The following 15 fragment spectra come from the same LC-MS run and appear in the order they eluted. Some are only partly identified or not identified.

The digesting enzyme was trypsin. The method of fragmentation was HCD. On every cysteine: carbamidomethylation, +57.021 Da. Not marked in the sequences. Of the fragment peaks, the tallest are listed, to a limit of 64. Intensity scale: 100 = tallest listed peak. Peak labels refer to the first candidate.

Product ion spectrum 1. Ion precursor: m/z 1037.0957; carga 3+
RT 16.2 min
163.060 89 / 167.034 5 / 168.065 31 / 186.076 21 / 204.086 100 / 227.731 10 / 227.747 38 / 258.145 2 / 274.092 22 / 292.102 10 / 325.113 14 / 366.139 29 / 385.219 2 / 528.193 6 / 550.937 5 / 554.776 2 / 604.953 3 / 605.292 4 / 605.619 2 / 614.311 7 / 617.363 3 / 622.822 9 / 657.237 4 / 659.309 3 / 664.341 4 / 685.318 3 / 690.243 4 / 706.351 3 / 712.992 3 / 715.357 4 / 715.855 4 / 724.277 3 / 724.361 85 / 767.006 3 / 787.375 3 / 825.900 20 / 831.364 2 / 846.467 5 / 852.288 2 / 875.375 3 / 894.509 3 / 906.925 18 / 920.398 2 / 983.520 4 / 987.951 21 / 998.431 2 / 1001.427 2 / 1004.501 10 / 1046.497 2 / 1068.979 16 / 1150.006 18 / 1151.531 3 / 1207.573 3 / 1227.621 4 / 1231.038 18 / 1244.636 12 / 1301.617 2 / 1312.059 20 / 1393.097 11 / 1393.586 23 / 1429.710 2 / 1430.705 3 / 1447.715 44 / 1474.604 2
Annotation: {"oxonium HexNAc-2H2O": 168.065, "oxonium HexNAc-H2O": 186.076, "oxonium HexNAc": 204.086, "y2-NH3": 258.145, "oxonium HexHexNAc": 366.139, "y3-H2O": 385.219, "oxonium Hex2HexNAc": 528.193, "Y2(3+)": 550.937, "Y3(3+)": 604.953, "Y3(3+) isotope": 605.292, "y5": 617.363, "Y0(2+)": 622.822, "Y5(3+)": 712.992, "Y1(2+)": 724.361, "Y2(2+)": 825.900, "y7": 846.467, "Y3(2+)": 906.925, "y8": 983.520, "Y4(2+)": 987.951, "Y5(2+)": 1068.979, "Y0": 1244.636, "Y1": 1447.715}
Candidate: FNHTQTIQQK carrying about 1865 Da of N-glycan of unsettled composition (0.90)

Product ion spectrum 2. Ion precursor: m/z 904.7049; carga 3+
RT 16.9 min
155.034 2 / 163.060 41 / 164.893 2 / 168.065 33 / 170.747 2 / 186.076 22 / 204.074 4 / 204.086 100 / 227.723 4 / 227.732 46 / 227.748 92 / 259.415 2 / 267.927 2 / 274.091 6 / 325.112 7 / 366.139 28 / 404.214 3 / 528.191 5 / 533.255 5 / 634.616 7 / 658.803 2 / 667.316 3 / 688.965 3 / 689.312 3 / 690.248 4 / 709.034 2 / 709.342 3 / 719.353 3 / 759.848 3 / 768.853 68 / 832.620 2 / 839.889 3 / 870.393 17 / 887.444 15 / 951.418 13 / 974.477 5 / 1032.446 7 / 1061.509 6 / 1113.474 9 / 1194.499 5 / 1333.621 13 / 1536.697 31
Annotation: {"oxonium HexNAc-2H2O": 168.065, "oxonium HexNAc-H2O": 186.076, "oxonium HexNAc": 204.086, "oxonium HexHexNAc": 366.139, "y3": 404.214, "oxonium Hex2HexNAc": 528.191, "y4": 533.255, "Y3(3+)": 634.616, "Y0(2+)": 667.316, "y6": 719.353, "Y1(2+)": 768.853, "Y2(2+)": 870.393, "y8": 887.444, "Y3(2+)": 951.418, "y9": 974.477, "Y4(2+)": 1032.446, "y10": 1061.509, "Y5(2+)": 1113.474, "Y0": 1333.621, "Y1": 1536.697}
Candidate: TGN(HexNAc2Hex6)SSPASVEQEK (0.90)
Calculated mass: 2711.0914 Da | Cleavages seen: 6 of 12 | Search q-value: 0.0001 | Order taken from the database: T1-N3, P6-A7, S8-V9, Q11-K13

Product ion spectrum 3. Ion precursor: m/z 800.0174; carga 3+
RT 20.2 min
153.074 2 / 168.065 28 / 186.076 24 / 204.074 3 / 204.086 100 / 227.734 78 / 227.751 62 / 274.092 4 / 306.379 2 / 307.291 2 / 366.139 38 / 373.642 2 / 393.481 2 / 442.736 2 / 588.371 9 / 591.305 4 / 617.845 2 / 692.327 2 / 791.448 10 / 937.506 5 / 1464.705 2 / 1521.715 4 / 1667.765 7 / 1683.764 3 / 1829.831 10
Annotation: {"oxonium HexNAc-2H2O": 168.065, "oxonium HexNAc-H2O": 186.076, "oxonium HexNAc": 204.086, "oxonium HexHexNAc": 366.139, "y7(2+)": 442.736, "y5": 591.305, "Y3": 1667.765, "Y4": 1829.831}
Candidate: QSHRTN(HexNAc4Hex3)QTK (0.90)
Calculated mass: 2397.0290 Da | Cleavages seen: 2 of 8 | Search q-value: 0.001 | Order taken from the database: Q1-S2, H3-R4, T5-K9

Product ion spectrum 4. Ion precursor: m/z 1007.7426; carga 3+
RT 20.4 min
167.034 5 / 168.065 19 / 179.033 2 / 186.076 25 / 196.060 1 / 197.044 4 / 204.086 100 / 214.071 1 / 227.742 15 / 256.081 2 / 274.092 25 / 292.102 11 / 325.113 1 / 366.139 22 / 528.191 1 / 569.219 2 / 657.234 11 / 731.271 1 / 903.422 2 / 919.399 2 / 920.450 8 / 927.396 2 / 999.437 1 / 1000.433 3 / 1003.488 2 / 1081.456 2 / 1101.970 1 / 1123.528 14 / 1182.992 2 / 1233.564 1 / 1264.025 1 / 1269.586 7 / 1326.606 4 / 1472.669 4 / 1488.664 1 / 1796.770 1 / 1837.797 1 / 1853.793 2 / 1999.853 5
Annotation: -
Candidate: no confident match

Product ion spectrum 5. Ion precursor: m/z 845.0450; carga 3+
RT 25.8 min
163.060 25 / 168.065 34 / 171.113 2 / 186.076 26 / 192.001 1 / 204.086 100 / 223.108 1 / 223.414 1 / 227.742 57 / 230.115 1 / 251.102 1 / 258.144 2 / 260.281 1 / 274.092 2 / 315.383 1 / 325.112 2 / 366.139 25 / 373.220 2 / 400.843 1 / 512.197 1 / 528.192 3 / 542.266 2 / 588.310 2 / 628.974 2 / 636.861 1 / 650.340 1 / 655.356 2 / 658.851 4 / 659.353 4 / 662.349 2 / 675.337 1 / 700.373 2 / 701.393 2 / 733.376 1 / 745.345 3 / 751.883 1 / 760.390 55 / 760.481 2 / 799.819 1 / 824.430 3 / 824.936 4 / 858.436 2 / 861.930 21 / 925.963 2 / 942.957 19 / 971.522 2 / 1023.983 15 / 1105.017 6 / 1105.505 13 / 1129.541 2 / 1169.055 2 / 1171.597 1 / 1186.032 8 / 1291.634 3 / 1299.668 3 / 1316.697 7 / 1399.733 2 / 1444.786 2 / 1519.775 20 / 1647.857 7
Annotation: {"oxonium HexNAc-2H2O": 168.065, "b2": 171.113, "oxonium HexNAc-H2O": 186.076, "oxonium HexNAc": 204.086, "int SY-CO": 223.108, "int SY": 251.102, "b3": 258.144, "oxonium HexHexNAc": 366.139, "oxonium Hex2HexNAc": 528.192, "y5": 542.266, "Y3(3+)": 628.974, "y6": 655.356, "Y0(2+)": 658.851, "Y0(2+) isotope": 659.353, "b6": 662.349, "Y1(2+)": 760.390, "Y2(2+)": 861.930, "Y3(2+)": 942.957, "Y4(2+)": 1023.983, "Y5(2+)": 1105.017, "Y0": 1316.697, "Y1": 1519.775}
Candidate: GISYQLIGNHSK, glycosylated (about 1216 Da of glycan, composition uncertain) (0.90)

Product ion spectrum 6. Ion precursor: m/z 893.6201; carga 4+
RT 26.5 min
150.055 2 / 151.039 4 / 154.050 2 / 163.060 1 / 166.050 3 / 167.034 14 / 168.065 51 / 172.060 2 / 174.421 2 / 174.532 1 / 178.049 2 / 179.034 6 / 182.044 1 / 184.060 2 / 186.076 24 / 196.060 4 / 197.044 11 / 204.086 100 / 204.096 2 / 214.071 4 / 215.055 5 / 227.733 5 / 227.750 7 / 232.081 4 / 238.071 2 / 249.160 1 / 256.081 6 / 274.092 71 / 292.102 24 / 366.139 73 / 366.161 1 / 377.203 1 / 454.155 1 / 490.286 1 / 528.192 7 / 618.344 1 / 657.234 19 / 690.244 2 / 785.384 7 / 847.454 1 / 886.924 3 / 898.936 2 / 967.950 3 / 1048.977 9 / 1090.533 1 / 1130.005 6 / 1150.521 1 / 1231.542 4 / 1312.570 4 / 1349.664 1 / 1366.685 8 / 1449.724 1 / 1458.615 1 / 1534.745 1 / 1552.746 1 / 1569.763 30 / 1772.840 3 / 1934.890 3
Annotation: {"oxonium HexNAc-2H2O": 168.065, "oxonium HexNAc-H2O": 186.076, "oxonium HexNAc": 204.086, "a2": 249.160, "oxonium NeuAc-H2O": 274.092, "oxonium NeuAc": 292.102, "oxonium HexHexNAc": 366.139, "y3": 377.203, "y4": 490.286, "oxonium Hex2HexNAc": 528.192, "y5": 618.344, "oxonium HexHexNAcNeuAc": 657.234, "Y1(2+)": 785.384, "y7": 847.454, "Y2(2+)": 886.924, "Y3(2+)": 967.950, "Y4(2+)": 1048.977, "y9": 1090.533, "Y5(2+)": 1130.005, "Y0": 1366.685, "Y1": 1569.763, "Y2": 1772.840, "Y3": 1934.890}
Candidate: YLN(HexNAc4Hex5NeuAc2)ETQQLTEK (0.90)
Calculated mass: 3570.4501 Da | Cleavages seen: 5 of 10 | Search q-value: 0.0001 | Order taken from the database: Y1-L2, N3-E4, T5-Q6, T9-K11

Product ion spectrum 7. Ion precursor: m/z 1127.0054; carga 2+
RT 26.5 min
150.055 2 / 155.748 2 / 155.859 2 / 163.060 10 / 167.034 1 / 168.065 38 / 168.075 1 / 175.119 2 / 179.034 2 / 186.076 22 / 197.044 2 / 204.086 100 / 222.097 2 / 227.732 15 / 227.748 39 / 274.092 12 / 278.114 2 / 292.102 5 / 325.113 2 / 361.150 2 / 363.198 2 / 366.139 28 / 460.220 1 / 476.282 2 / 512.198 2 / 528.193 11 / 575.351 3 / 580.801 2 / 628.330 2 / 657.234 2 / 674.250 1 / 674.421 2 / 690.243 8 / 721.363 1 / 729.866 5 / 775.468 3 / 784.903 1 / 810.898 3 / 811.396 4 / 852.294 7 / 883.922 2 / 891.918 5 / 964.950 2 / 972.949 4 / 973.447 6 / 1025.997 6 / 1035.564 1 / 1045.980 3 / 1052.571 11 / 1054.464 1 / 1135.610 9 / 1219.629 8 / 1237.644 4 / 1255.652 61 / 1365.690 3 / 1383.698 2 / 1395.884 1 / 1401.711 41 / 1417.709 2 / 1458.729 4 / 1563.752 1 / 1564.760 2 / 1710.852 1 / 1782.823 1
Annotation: {"oxonium HexNAc-2H2O": 168.065, "y1": 175.119, "oxonium HexNAc-H2O": 186.076, "oxonium HexNAc": 204.086, "b2": 278.114, "b3-H2O": 361.150, "y3": 363.198, "oxonium HexHexNAc": 366.139, "b4-H2O": 460.220, "y4": 476.282, "oxonium HexHexNAcFuc": 512.198, "oxonium Hex2HexNAc": 528.193, "y5": 575.351, "Y1(2+)": 628.330, "y6": 674.421, "Y2(2+)": 729.866, "y7": 775.468, "Y3(2+)": 810.898, "Y3(2+) isotope": 811.396, "Y4(2+)": 891.918, "Y5(2+)": 972.949, "Y5(2+) isotope": 973.447, "Y0": 1052.571, "Y1": 1255.652, "Y1+Fuc": 1401.711, "Y2": 1458.729, "Y4": 1782.823}
Candidate: NYTVVLSTR with an N-glycan of about 1200 Da, composition not settled (0.90)

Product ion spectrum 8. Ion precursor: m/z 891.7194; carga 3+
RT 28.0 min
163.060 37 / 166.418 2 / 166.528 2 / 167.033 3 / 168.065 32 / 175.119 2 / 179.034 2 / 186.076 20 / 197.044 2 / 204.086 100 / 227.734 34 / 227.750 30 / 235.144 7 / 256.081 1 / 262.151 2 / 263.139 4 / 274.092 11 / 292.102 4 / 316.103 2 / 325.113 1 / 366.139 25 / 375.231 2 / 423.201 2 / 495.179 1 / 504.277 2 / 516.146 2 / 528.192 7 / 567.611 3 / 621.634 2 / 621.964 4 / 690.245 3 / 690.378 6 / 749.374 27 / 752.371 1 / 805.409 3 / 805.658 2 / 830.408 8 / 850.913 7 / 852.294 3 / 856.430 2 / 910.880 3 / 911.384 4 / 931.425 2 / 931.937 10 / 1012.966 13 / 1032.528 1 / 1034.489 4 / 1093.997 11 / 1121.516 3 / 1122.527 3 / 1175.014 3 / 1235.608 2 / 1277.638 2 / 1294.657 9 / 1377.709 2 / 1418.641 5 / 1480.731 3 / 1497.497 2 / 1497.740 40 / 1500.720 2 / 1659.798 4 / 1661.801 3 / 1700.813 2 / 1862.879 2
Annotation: {"oxonium HexNAc-2H2O": 168.065, "y1": 175.119, "oxonium HexNAc-H2O": 186.076, "oxonium HexNAc": 204.086, "a2": 235.144, "y2": 262.151, "b2": 263.139, "oxonium HexHexNAc": 366.139, "y3": 375.231, "y4": 504.277, "oxonium Hex2HexNAc": 528.192, "Y2(3+)": 567.611, "Y3(3+)": 621.634, "y6": 690.378, "Y1(2+)": 749.374, "y7": 805.409, "Y2(2+)": 850.913, "Y3(2+)": 931.937, "Y4(2+)": 1012.966, "y9": 1032.528, "Y5(2+)": 1093.997, "Y0": 1294.657, "Y1": 1497.740, "Y2": 1700.813, "Y3": 1862.879}
Candidate: VYINDSVELSR plus an N-glycan near 1378 Da; its composition is open (0.90)

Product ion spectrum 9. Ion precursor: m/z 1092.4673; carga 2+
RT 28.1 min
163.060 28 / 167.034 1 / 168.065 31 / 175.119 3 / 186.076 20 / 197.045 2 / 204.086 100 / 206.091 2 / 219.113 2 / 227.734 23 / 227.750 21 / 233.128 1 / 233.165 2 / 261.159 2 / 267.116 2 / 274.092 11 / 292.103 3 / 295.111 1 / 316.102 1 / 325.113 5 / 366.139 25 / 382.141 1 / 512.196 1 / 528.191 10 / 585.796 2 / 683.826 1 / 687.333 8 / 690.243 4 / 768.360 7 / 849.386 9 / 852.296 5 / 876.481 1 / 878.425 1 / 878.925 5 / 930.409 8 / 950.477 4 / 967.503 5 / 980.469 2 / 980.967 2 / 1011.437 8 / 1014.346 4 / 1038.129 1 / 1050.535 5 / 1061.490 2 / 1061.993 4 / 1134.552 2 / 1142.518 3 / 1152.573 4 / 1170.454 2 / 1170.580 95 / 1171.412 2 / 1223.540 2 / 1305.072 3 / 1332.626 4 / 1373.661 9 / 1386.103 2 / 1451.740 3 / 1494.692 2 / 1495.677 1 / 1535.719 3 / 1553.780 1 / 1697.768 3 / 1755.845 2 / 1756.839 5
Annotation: {"oxonium HexNAc-2H2O": 168.065, "y1": 175.119, "oxonium HexNAc-H2O": 186.076, "oxonium HexNAc": 204.086, "a2": 267.116, "b2": 295.111, "oxonium HexHexNAc": 366.139, "b3": 382.141, "oxonium Hex2HexNAc": 528.191, "Y1(2+)": 585.796, "Y2(2+)": 687.333, "Y3(2+)": 768.360, "Y4(2+)": 849.386, "Y5(2+)": 930.409, "Y0": 967.503, "Y1": 1170.580, "Y2": 1373.661, "Y3": 1535.719, "Y4": 1697.768}
Candidate: YMSLALNR with an N-glycan of about 1216 Da, composition not settled (0.90)

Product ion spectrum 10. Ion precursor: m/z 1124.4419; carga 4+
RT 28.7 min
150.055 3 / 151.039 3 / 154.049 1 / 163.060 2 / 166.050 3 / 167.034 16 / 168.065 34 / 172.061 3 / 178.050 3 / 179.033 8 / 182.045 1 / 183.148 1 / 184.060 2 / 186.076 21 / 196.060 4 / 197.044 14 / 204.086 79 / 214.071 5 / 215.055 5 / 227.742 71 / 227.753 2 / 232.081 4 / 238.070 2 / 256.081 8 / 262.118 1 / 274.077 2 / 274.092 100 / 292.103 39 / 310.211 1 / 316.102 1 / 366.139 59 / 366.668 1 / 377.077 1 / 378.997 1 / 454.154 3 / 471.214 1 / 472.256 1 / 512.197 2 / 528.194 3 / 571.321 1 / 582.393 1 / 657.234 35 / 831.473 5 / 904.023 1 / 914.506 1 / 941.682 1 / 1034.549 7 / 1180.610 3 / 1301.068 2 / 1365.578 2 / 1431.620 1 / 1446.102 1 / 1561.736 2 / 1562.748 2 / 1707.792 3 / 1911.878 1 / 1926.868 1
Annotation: {"oxonium HexNAc-2H2O": 168.065, "oxonium HexNAc-H2O": 186.076, "oxonium HexNAc": 204.086, "b2": 262.118, "oxonium NeuAc-H2O": 274.092, "oxonium NeuAc": 292.103, "int PIV": 310.211, "oxonium HexHexNAc": 366.139, "b4": 472.256, "oxonium HexHexNAcFuc": 512.197, "oxonium Hex2HexNAc": 528.194, "b5": 571.321, "oxonium HexHexNAcNeuAc": 657.234, "Y0": 831.473, "Y1": 1034.549, "Y1+Fuc": 1180.610, "Y4": 1561.736, "Y4 isotope": 1562.748}
Candidate: FNPIVN(HexNAc6Hex7Fuc1NeuAc4)K (0.90)
Calculated mass: 4493.7506 Da | Cleavages seen: 3 of 6 | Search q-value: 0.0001 | Order taken from the database: F1-N2, P3-I4, N6-K7

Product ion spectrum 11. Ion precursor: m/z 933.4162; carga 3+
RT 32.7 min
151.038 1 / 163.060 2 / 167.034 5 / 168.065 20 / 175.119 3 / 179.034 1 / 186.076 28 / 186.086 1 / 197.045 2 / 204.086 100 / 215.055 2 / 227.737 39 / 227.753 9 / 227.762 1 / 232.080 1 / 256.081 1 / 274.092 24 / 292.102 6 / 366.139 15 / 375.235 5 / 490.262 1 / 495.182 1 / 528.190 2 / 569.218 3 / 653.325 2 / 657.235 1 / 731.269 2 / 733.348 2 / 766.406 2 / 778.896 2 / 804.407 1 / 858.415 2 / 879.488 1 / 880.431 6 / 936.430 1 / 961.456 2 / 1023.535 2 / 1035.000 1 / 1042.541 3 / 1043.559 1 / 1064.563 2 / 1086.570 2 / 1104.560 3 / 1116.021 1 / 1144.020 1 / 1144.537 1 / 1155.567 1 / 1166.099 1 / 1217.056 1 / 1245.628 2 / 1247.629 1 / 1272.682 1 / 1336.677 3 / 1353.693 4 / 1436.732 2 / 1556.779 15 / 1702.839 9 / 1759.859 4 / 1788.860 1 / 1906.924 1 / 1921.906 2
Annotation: {"oxonium HexNAc-2H2O": 168.065, "y1": 175.119, "oxonium HexNAc-H2O": 186.076, "oxonium HexNAc": 204.086, "oxonium HexHexNAc": 366.139, "y3": 375.235, "y4": 490.262, "oxonium Hex2HexNAc": 528.190, "y5": 653.325, "y6": 766.406, "Y1(2+)": 778.896, "y7": 879.488, "Y2(2+)": 880.431, "b9-H2O": 961.456, "Y0": 1353.693, "Y1": 1556.779, "Y1+Fuc": 1702.839, "Y2": 1759.859, "Y3": 1921.906}
Candidate: TNTSALLYDSLR with an N-glycan of about 1445 Da, composition not settled (0.90)

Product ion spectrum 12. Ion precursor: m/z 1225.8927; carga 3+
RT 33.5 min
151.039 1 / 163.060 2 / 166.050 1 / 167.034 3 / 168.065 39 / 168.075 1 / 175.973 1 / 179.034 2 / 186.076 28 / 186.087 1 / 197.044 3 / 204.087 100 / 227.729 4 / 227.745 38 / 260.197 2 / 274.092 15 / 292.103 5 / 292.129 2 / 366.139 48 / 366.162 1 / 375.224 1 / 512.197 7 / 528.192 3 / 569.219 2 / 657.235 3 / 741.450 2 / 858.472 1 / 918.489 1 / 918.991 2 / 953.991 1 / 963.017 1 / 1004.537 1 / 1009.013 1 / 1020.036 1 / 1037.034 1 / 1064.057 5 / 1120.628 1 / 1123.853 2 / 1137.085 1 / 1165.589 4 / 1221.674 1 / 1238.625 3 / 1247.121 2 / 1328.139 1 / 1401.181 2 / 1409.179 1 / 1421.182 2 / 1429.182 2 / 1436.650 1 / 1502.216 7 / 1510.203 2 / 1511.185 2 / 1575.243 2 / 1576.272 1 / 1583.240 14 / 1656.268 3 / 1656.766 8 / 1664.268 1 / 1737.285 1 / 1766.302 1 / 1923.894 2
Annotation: {"oxonium HexNAc-2H2O": 168.065, "oxonium HexNAc-H2O": 186.076, "oxonium HexNAc": 204.087, "y2": 260.197, "oxonium NeuAc-H2O": 274.092, "oxonium NeuAc": 292.103, "b2": 292.129, "oxonium HexHexNAc": 366.139, "y3": 375.224, "oxonium Hex2HexNAc": 528.192, "oxonium HexHexNAcNeuAc": 657.235, "y7": 741.450, "Y1(2+)": 1064.057, "y10": 1120.628, "Y2(2+)": 1165.589, "y11": 1221.674}
Candidate: YQPINSTHELGPLVDLK, glycosylated (about 1752 Da of glycan, composition uncertain) (0.90)

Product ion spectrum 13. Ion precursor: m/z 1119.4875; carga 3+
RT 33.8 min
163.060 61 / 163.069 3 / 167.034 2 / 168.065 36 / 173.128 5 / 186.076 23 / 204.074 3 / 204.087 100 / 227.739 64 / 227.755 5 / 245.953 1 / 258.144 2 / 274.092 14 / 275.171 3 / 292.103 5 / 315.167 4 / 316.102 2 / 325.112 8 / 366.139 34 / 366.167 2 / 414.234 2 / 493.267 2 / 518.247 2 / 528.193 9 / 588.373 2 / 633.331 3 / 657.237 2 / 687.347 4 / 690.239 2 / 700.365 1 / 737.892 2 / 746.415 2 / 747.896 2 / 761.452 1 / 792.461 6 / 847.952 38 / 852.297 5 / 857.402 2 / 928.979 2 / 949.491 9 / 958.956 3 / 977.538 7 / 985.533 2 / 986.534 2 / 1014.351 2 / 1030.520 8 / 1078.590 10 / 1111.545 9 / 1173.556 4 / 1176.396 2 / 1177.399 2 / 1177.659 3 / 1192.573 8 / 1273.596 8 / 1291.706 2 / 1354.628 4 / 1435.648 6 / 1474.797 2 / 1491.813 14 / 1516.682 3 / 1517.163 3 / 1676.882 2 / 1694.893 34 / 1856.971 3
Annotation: {"oxonium HexNAc-2H2O": 168.065, "a2": 173.128, "oxonium HexNAc-H2O": 186.076, "oxonium HexNAc": 204.087, "y2-NH3": 258.144, "y2": 275.171, "b3": 315.167, "oxonium HexHexNAc": 366.139, "b4": 414.234, "oxonium Hex2HexNAc": 528.193, "y5": 588.373, "Y2(3+)": 633.331, "Y3(3+)": 687.347, "b7": 700.365, "Y0(2+)": 746.415, "y7": 792.461, "Y1(2+)": 847.952, "Y2(2+)": 949.491, "y9": 977.538, "Y3(2+)": 1030.520, "y10": 1078.590, "Y4(2+)": 1111.545, "y11": 1177.659, "Y5(2+)": 1192.573, "y12": 1291.706, "Y0": 1491.813, "Y1": 1694.893}
Candidate: SINVTGQGFSLIQK, glycosylated (about 1865 Da of glycan, composition uncertain) (0.90)

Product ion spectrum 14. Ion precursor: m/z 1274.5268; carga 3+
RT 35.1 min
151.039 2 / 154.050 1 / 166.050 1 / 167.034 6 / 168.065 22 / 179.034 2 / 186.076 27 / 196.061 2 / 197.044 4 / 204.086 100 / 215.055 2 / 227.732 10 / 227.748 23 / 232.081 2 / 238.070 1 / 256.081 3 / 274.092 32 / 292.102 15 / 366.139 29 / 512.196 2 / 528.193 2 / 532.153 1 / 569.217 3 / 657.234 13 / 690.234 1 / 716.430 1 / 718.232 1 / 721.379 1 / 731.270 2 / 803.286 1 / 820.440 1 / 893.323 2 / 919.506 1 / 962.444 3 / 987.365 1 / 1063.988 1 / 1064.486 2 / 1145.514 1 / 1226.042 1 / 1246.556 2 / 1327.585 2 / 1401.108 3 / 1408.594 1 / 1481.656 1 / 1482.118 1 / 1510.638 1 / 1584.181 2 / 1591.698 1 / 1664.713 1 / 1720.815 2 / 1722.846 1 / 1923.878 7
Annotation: {"oxonium HexNAc-2H2O": 168.065, "oxonium HexNAc-H2O": 186.076, "oxonium HexNAc": 204.086, "oxonium NeuAc-H2O": 274.092, "oxonium NeuAc": 292.102, "oxonium HexHexNAc": 366.139, "oxonium HexHexNAcFuc": 512.196, "oxonium Hex2HexNAc": 528.193, "b5": 532.153, "oxonium HexHexNAcNeuAc": 657.234, "a6": 690.234, "y7": 716.430, "b6": 718.232, "Y1(2+)": 962.444, "b9-H2O": 987.365, "Y2(2+)": 1063.988, "Y2(2+) isotope": 1064.486, "Y4(2+)": 1226.042, "Y0": 1720.815, "Y1": 1923.878}
Candidate: DGDDEWTSVVVAN(HexNAc5Hex4Fuc1NeuAc1)VSK (0.90)
Calculated mass: 3820.5566 Da | Cleavages seen: 3 of 15 | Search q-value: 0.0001 | Order taken from the database: D1-E5, T7-V9, V10-K16

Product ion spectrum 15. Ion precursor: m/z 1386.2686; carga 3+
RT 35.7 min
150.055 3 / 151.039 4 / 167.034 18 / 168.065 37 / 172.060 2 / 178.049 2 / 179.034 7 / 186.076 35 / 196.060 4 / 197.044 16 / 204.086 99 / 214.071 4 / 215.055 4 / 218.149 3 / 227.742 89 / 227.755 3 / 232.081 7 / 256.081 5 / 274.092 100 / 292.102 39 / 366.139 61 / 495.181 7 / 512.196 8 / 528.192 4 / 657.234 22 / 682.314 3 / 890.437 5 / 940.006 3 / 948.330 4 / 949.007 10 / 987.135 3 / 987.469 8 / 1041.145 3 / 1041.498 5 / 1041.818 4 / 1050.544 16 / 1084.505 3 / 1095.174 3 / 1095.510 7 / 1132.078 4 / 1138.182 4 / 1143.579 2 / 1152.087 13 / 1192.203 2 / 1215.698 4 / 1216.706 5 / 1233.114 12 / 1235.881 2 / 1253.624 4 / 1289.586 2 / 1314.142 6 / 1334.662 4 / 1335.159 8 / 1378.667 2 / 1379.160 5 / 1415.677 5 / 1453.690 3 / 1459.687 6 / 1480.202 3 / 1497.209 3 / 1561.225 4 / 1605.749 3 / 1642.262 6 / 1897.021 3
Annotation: -
Candidate: unknown